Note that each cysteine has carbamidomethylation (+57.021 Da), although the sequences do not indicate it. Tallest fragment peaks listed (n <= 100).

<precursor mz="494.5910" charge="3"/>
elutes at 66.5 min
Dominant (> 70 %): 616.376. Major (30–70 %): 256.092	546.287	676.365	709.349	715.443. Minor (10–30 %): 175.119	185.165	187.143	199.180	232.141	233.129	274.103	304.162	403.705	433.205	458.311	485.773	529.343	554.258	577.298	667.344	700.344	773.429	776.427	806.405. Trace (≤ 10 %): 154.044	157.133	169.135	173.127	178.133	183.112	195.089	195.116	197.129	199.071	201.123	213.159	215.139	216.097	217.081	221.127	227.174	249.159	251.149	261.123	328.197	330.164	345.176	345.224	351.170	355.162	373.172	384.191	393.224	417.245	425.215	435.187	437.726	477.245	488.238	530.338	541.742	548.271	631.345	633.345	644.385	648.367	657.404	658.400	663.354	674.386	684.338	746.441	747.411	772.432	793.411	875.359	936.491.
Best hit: KLYGDVPYIEER (99%)
Molecular formula: C68H104N16O21
Error: -3.4 ppm
Intensity explained: 30%
Backbone bonds with an ion: 7 of 11
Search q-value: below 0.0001
Observed mass: 1480.751 Da
Order taken from the database: K1-D5
Peak identities: y1 = 175.119 | y2 = 304.162 | y3 = 433.205 | y4 = 546.287 | y5 = 709.349 | y6 = 806.405 | y6++ = 403.705 | b5 = 577.298 | b6 = 676.365 | b7 = 773.429 | b8 = 936.491 | internal YGDV = 435.187
Probable second peptide in the scan: IHAYSQLLESYR (3+, m/z 493.92): b2 = 251.149 | y3 = 425.215 | y4 = 554.258 | y5 = 667.344 | b6 = 700.344

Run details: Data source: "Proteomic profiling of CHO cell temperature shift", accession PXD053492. The sample derives from Cricetulus griseus. Sample details: strain: CHO-K1 (monoclonal antibody producing); material: cells; medium: SFM-II; treatment: 37 °C (no shift). Protease used: trypsin. Instrument = Orbitrap Eclipse; fragmentation = HCD.